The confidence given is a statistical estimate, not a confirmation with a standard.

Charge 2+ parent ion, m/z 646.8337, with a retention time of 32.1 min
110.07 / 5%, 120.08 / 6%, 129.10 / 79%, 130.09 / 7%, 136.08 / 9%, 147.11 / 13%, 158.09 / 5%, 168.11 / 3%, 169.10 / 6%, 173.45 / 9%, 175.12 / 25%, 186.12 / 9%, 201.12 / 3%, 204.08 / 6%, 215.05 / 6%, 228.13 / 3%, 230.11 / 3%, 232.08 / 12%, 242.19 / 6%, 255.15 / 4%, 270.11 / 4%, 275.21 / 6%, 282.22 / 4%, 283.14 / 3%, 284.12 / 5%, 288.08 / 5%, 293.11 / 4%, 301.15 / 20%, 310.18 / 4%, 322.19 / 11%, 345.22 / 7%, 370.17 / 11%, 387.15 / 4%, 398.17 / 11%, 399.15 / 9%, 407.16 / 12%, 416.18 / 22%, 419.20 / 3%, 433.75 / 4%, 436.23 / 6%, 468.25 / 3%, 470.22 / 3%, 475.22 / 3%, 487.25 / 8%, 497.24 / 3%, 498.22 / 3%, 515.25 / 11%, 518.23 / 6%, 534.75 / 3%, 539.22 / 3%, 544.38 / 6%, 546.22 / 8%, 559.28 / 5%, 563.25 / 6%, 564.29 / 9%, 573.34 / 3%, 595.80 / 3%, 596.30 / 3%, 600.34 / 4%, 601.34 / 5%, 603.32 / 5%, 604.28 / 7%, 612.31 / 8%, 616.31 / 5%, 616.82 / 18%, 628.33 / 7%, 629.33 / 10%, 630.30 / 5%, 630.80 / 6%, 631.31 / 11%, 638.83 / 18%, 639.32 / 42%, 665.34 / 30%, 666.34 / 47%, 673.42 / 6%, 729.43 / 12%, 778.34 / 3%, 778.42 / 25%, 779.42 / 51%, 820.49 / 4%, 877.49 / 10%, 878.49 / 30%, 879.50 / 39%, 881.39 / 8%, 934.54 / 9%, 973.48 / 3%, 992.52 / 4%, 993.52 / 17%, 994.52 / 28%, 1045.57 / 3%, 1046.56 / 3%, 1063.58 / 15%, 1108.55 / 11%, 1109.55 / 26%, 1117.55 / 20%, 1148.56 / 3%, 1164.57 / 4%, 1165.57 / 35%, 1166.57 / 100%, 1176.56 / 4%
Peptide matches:
#1 KGDDVITQNFR (prob. 99%)
Modified residues: none
Calculated monoisotopic mass: 1291.6521 Da
Matched intensity: 23%
Bond coverage: 10 of 10
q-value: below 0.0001
Protein match: Lipoprotein (SMUL_0860, A0AA86AM38)
Location: 140-150
Taxon: Sulfurospirillum multivorans
Stretches of unproven order: none
Assignments: y1 at 175.12 | y2 at 322.19 | y3 at 436.23 | y4 at 564.29 | y5 at 665.34 | y6 at 778.42 | y7 at 877.49 | y8 at 992.52 | y10 at 1164.57 | b2 at 186.12 | b3 at 301.15 | b4 at 416.18 | b5 at 515.25 | b6 at 628.33 | y1-17 at 158.09 | y3-17 at 419.20 | b2-18 at 168.11 | b2-17 at 169.10 | b3-18 at 283.14 | b3-17 at 284.12 | b4-18 at 398.17 | b4-17 at 399.15 | b5-18 at 497.24 | b5-17 at 498.22 | a5 at 487.25 | a6 at 600.34 | GDD internal at 288.08 | GDDV internal at 387.15 | imm(F) at 120.08

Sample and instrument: The study covers Sulfurospirillum multivorans and Sulfurospirillum cavolei NBRC 109482. Conditions of this sample: material: cells; extract: crude extract, short SDS gel cleanup. Cleaved with trypsin. Which instrument and fragmentation? Orbitrap Fusion and HCD.